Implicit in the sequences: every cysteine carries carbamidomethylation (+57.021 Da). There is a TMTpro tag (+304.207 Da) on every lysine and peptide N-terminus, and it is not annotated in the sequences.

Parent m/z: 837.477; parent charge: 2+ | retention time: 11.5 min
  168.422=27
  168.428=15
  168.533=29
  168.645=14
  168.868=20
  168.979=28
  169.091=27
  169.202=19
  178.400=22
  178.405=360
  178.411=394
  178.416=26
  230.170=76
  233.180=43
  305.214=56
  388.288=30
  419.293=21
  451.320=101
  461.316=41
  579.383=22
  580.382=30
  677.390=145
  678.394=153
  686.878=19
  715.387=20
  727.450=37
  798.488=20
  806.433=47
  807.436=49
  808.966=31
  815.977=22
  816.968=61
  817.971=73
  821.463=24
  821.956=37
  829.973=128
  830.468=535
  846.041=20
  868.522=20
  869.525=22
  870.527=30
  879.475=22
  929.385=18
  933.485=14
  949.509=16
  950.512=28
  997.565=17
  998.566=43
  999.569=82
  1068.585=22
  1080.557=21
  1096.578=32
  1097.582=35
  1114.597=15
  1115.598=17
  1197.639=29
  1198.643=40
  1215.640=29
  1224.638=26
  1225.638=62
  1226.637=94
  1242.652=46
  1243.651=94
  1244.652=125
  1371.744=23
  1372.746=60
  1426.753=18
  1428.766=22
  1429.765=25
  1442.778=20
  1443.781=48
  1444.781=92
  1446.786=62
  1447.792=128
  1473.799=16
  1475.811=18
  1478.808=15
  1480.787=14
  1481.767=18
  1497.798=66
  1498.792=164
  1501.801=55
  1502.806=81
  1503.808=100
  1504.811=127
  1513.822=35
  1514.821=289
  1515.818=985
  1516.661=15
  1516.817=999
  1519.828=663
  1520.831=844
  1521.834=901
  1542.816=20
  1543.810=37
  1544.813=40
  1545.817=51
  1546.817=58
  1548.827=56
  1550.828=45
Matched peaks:
451.320 → y1
579.383 → y2
868.522 → y5
997.565 → y6
461.316 → b1
677.390 → b3
806.433 → b4
305.214 → whole tag
807.436 → b4 M+1
869.525 → y5 M+1
Likeliest peptide: RTDEAAFQK
Match probability: 90%
Not ruled out: none
Modifications: only the fixed ones; Calculated monoisotopic mass: 1672.9394 Da; Explained intensity: 5%; Bonds covered: 5 of 8; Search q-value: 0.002; Species: Homo sapiens; Order not shown by the fragments: T2-D3, A5-F7

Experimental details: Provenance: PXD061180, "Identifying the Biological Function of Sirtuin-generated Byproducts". Species sampled: Homo sapiens. Conditions of this sample: strain: HCT116; material: cell lysate; extract: soluble fraction after 48-58 °C heat gradient; multiplexed treatments: water control, O-acetyl-ADP-ribose, ADP-ribose, nicotinamide, NAD, AMP (1 mM each). The protease used was trypsin. Acquired on Orbitrap Fusion Lumos with HCD.